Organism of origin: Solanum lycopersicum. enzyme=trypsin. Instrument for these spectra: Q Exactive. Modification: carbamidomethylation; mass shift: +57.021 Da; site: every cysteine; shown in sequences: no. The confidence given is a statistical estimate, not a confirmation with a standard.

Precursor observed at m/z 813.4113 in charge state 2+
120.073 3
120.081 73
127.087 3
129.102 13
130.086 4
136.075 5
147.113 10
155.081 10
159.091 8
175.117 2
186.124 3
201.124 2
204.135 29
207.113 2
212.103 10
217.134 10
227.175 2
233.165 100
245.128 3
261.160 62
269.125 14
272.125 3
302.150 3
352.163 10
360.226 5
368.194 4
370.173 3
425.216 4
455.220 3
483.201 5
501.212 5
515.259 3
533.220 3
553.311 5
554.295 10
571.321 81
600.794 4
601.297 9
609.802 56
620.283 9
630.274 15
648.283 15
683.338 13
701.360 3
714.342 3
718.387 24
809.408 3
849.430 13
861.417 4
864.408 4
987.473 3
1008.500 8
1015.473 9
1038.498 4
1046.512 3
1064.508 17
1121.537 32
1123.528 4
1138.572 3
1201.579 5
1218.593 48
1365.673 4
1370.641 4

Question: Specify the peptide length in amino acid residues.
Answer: Length: 16 residues.

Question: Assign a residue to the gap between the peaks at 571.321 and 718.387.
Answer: Taking the difference yields 147.066, in agreement with phenylalanine (F), residue mass 147.068.

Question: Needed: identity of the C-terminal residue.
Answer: K, that is, lysine.

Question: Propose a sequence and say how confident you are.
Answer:
1. FIFPGGGTMFPNGVGK | high

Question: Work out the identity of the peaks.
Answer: a2 = 233.165; y6 = 571.321; Imm-F = 120.081; b2 = 261.160; y13²⁺ = 609.802; y13 = 1218.593; y12 = 1121.537; y2 = 204.135; y7 = 718.387; y11 = 1064.508; int(PNG) = 269.125; y1-H2O = 129.102; y14²⁺ = 683.338; y8 = 849.430; y1 = 147.113; int(FP-CO) = 217.134; int(PN) = 212.103; int(PG) = 155.081; y6-NH3 = 554.295; int(PGGGTM) = 501.212; y4 = 360.226; y13-NH3 = 1201.579; y1-NH3 = 130.086; y13-H2O²⁺ = 600.794; int(PNGV) = 368.194; y14 = 1365.673; y8²⁺ = 425.216; int(FP) = 245.128; int(PG-CO) = 127.087; int(PGGGT) = 370.173; y7-NH3 = 701.360; y11-H2O = 1046.512; int(FPG) = 302.150; y2-H2O = 186.124

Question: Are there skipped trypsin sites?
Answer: It has none.

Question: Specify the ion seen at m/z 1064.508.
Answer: The peak at m/z 1064.508 comes from y11, that is, the last 11 residues (GGTMFPNGVGK), charge 1+.

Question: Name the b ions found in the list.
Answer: b2.

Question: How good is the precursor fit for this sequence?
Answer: A theoretical m/z of 813.4109 puts the error at +0.5 ppm.